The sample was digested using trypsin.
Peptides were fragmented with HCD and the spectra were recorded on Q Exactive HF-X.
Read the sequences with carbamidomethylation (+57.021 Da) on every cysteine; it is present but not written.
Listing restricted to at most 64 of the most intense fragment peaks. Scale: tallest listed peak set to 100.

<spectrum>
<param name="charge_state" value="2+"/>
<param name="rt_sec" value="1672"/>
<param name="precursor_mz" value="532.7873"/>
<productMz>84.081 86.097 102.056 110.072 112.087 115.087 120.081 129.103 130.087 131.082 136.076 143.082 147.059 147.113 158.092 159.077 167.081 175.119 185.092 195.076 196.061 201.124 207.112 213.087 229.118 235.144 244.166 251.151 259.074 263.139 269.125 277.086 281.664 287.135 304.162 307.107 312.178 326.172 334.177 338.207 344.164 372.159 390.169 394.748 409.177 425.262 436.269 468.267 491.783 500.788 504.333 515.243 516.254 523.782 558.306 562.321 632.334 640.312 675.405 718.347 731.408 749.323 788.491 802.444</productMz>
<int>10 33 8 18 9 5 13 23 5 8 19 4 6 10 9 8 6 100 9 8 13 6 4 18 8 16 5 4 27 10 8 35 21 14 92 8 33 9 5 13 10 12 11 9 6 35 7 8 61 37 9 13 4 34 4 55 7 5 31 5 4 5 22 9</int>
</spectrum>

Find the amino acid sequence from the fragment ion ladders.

From precursor m/z 532.7873 and charge 2+, the neutral mass comes to 1063.560 Da.

y ions read from the C-terminal end; the starting point is water plus a proton (19.018):
y1 175.119: +156.101 = R
y2 312.178: +137.059 = H
y3 425.262: +113.084 = L/I
y4 562.321: +137.059 = H
y5 675.405: +113.084 = L/I
y6 788.491: +113.086 = L/I
The whole peptide (MH+) lies 276.08 above the last y ion, matching tentatively E + M(+15.99), order unknown

The b ions, taken from the N-terminus, build up from a proton (1.007):
b2 277.086: +276.079 = tentatively E + M(+15.99), order unknown
b3 390.169: +113.083 = L/I
b5 640.312: +250.143 = tentatively H + L/I, order unknown
The whole peptide (MH+ - H2O) lies 406.24 above the last b ion, matching a gap that this step does not resolve

These singly charged ions give only part of the sequence: <gap 276.079>LLHLHR. L stands for leucine or isoleucine, which have the same mass.

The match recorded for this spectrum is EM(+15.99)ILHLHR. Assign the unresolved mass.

The gap of 276.079 is EM(+15.99), calculated 276.078.
Its calculated mass is 1063.560 Da, and the precursor gives 1063.560.

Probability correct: 99%
Assigned peaks: 86.097 = imm L/I, 102.056 = a1, 110.072 = imm H, 112.087 = imm R-NH3, 158.092 = y1-NH3, 175.119 = y1, 213.087 = b2-CH4SO, 251.151 = internal LH, 259.074 = b2-H2O, 277.086 = b2, 281.664 = y4++, 312.178 = y2, 326.172 = b3-CH4SO, 338.207 = y5++, 372.159 = b3-H2O, 390.169 = b3, 394.748 = y6++, 425.262 = y3, 436.269 = y7-CH4SO++, 468.267 = y7++, 500.788 = precursor-CH4SO++, 523.782 = precursor-H2O++, 562.321 = y4, 640.312 = b5, 675.405 = y5, 788.491 = y6